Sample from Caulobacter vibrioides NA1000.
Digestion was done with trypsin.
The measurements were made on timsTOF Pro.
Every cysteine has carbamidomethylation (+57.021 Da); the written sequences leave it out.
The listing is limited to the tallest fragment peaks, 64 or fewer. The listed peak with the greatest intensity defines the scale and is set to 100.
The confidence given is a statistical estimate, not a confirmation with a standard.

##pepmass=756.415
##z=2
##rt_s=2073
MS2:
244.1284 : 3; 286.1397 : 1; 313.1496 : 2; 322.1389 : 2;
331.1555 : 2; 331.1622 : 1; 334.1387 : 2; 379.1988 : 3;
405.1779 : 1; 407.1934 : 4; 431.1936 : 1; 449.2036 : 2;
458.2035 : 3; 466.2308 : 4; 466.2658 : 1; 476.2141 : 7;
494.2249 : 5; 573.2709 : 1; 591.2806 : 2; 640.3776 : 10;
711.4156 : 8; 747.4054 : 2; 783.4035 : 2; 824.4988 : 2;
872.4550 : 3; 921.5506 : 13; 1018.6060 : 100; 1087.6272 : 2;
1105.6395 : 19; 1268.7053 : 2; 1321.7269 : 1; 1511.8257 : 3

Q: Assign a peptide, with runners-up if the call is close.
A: TAAYSPPIAPTGPIR
P(correct): 99%
Other candidates: -

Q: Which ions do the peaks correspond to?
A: 244.1284 -> b(3); 322.1389 -> int AYS; 379.1988 -> a(4); 407.1934 -> b(4); 466.2308 -> a(5); 466.2658 -> int PTGPI; 476.2141 -> b(5)-H2O; 494.2249 -> b(5); 573.2709 -> b(6)-H2O; 591.2806 -> b(6); 640.3776 -> y(6); 711.4156 -> y(7); 747.4054 -> parent-H2O²⁺; 783.4035 -> b(8)-H2O; 824.4988 -> y(8); 872.4550 -> b(9); 921.5506 -> y(9); 1018.6060 -> y(10); 1087.6272 -> y(11)-H2O; 1105.6395 -> y(11); 1268.7053 -> y(12); 1321.7269 -> y(13)-H2O; 1511.8257 -> parent